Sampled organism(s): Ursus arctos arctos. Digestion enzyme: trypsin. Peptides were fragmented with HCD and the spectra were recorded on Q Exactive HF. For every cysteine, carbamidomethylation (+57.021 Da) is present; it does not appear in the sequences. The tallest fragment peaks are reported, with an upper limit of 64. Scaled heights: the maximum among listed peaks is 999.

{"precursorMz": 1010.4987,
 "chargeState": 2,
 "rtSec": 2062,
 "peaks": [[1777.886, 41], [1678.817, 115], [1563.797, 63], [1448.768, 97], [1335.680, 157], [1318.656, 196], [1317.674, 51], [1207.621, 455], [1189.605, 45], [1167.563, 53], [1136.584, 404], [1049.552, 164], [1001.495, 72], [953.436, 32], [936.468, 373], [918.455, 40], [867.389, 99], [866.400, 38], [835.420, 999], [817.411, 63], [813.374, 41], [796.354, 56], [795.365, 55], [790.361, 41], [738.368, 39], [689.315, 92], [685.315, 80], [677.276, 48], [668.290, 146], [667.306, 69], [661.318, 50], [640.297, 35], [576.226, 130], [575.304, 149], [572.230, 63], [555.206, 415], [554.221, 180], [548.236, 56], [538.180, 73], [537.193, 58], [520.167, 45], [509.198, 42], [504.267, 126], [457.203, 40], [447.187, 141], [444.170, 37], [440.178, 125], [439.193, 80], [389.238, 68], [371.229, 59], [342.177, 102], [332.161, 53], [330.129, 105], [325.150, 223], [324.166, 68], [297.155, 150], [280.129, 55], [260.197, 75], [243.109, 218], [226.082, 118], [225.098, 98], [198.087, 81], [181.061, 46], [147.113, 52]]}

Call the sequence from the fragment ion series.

Precursor (2+) at m/z 1010.4987: neutral mass 2018.983 Da.

y ions, from the C-terminus, starting at water plus a proton (19.018):
y1 147.113: +128.095 = K
y2 260.197: +113.084 = L/I
y3 389.238: +129.041 = E
y4 504.267: +115.029 = D
y5 575.304: +71.037 = A
y6 738.368: +163.064 = Y
y7 835.420: +97.052 = P
y8 936.468: +101.048 = T
y9 1049.552: +113.084 = L/I
y10 1136.584: +87.032 = S
y11 1207.621: +71.037 = A
y12 1335.680: +128.059 = Q
y13 1448.768: +113.088 = L/I
y14 1563.797: +115.029 = D
y15 1678.817: +115.020 = D
y16 1777.886: +99.069 = V
Remainder from the last y ion to MH+: 242.10 = possibly N + Q

The b-ion series, read from the N-terminus, with a start of 1.007 (one proton):
b2 243.109: +242.102 = possibly N + Q
b3 342.177: +99.068 = V
b4 457.203: +115.026 = D
b5 572.230: +115.027 = D
b6 685.315: +113.085 = L/I
b7 813.374: +128.059 = Q

These steps get as far as (242.102 Da)VDDLQASLTPYADELK, leaving the gaps open. I and L are not distinguished.

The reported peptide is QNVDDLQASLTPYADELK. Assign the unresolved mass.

The gap of 242.102 is QN, calculated 242.102.
Total: 2018.980 Da calculated, 2018.983 Da from the precursor.

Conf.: near certain
Assignments: y1 +K (147.113) | y2 +L (260.197) | y3 +E (389.238) | y4 +D (504.267) | y5 +A (575.304) | y6 +Y (738.368) | y7 +P (835.420) | y8 +T (936.468) | y9 +L (1049.552) | y10 +S (1136.584) | y11 +A (1207.621) | y12 +Q (1335.680) | y13 +L (1448.768) | y14 +D (1563.797) | y15 +D (1678.817) | y16 +V (1777.886) | b2 +QN (243.109) | b3 +V (342.177) | b4 +D (457.203) | b5 +D (572.230) | b6 +L (685.315) | b7 +Q (813.374) | y3-H2O (371.229) | y7-H2O (817.411) | y8-H2O (918.455) | y11-H2O (1189.605) | y12-H2O (1317.674) | y12-NH3 (1318.656) | b2-H2O (225.098) | b2-NH3 (226.082) | b3-H2O (324.166) | b3-NH3 (325.150) | b4-H2O (439.193) | b4-NH3 (440.178) | b5-H2O (554.221) | b5-NH3 (555.206) | b6-H2O (667.306) | b6-NH3 (668.290) | b7-H2O (795.365) | b7-NH3 (796.354) | b8-H2O (866.400) | b8-NH3 (867.389) | b9-H2O (953.436) | b11-H2O (1167.563) | precursor-H2O^2 (1001.495) | int VDD (330.129) | int PYA (332.161) | int NVDD (444.170) | int PYAD (447.187) | int PYADE (576.226) | int PYADEL (689.315)